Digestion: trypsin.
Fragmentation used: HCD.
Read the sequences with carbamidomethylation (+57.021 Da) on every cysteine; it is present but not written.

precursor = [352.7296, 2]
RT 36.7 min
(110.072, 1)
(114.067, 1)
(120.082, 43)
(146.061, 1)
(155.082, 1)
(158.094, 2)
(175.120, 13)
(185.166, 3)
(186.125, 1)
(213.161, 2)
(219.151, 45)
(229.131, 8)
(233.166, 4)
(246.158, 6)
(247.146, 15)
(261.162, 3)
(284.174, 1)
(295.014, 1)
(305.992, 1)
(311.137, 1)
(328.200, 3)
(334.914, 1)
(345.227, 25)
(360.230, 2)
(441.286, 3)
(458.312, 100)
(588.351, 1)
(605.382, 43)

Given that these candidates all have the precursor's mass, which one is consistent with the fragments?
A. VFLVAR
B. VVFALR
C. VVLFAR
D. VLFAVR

A, sequence VFLVAR. Matching the b and y ions to the spectrum gives 7 for A, 2 for B, 3 for C and 5 for D.

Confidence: very high
Peak assignments: F immonium (120.082), y(1)-NH3 (158.094), y(1) (175.120), internal LV-CO (185.166), internal LV (213.161), a(2) (219.151), internal FL-CO (233.166), y(2) (246.158), b(2) (247.146), internal FL (261.162), y(3)-NH3 (328.200), y(3) (345.227), b(3) (360.230), b(4)-H2O (441.286), y(4) (458.312), y(5)-NH3 (588.351), y(5) (605.382)